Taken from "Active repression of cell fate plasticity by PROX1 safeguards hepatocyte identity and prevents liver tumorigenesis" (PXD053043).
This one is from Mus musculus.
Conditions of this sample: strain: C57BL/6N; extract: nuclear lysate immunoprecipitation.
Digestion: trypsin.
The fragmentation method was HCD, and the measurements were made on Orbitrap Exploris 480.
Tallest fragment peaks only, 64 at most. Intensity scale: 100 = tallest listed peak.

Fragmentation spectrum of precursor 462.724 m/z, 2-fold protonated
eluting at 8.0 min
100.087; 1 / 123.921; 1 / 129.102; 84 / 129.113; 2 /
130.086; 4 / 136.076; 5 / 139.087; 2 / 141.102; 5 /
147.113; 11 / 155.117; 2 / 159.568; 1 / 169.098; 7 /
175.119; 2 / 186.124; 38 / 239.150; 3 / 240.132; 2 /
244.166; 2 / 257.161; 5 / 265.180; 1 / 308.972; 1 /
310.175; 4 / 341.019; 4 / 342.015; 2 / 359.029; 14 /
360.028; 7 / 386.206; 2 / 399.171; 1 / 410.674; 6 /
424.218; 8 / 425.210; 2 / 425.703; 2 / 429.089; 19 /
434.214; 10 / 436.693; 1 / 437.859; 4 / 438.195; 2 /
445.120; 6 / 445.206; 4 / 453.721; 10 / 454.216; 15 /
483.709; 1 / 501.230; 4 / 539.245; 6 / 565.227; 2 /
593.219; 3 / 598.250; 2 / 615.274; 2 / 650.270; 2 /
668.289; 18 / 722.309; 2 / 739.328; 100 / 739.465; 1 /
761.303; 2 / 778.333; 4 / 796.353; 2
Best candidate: KEDQNYK
Chance of being right: 75%
Runners-up: KEQDNYK 20%
Fragment assignments, assuming the first:
m/z 129.102: y1-H2O
m/z 454.216: precursor-NH3²⁺
m/z 147.113: y1
m/z 453.721: precursor-H2O²⁺
m/z 424.218: y3
m/z 136.076: imm. Y
m/z 778.333: b6
m/z 310.175: y2
m/z 501.230: b4
m/z 130.086: y1-NH3
m/z 650.270: y5-NH3
m/z 615.274: b5
m/z 796.353: y6
m/z 761.303: b6-NH3
m/z 240.132: b2-H2O
m/z 598.250: b5-NH3